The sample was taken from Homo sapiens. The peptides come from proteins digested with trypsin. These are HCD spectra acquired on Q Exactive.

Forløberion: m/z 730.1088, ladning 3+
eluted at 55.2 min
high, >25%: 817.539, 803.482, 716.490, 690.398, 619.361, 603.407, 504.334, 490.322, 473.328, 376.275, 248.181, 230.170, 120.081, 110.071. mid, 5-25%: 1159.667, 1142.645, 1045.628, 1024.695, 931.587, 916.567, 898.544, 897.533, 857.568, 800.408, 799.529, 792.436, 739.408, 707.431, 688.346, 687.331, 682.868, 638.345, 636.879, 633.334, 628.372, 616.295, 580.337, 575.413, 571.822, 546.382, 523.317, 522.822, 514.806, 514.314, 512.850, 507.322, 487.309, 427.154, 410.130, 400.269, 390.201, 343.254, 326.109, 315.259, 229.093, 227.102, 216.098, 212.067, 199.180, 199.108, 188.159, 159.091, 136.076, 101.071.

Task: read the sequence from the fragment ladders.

Precursor m/z 730.1088 at 3+ works out to 2187.305 Da neutral mass.

y ions, from the C-terminus, starting at water plus a proton (19.018):
y1 376.275: +357.257 = K(+229.16)
y2 504.334: +128.059 = Q
y3 619.361: +115.027 = D
y4 690.398: +71.037 = A
y5 803.482: +113.084 = L/I
y6 916.567: +113.085 = L/I
Step from the last y ion to MH+: 1271.74 = residues left unassigned

Here is the b series, read from the N-terminus and starting from a proton (1.007):
b1 343.254: +342.247 = L/I with the terminal +229.16
b2 490.322: +147.068 = F
b3 603.407: +113.085 = L/I
b4 716.490: +113.083 = L/I
b5 817.539: +101.049 = T
b6 931.587: +114.048 = N
b7 1045.628: +114.041 = N
b8 1159.667: +114.039 = N

Between the cleavages of b 1159.667 and y 916.567, by the precursor mass: 113.09 = L/I

The peptide comes out as (+229.16)-IFLLTNNNLLLADQK(+229.16), calculated mass 2187.303 Da. Telling L from I takes more than these masses.

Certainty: very strong
Ion assignments: imm Q at 101.071, imm F at 120.081, internal TN at 216.098, internal NN at 229.093, whole tag at 230.170, a1+ at 315.259, b1+ at 343.254, y1+ at 376.275, y2-NH3+ at 487.309, b2+ at 490.322, y2+ at 504.334, a3+ at 575.413, b3+ at 603.407, y3+ at 619.361, y4+ at 690.398, b4+ at 716.490, b5-H2O+ at 799.529, y5+ at 803.482, b5+ at 817.539, y6+ at 916.567, b6+ at 931.587, b7+ at 1045.628, b8-NH3+ at 1142.645, b8+ at 1159.667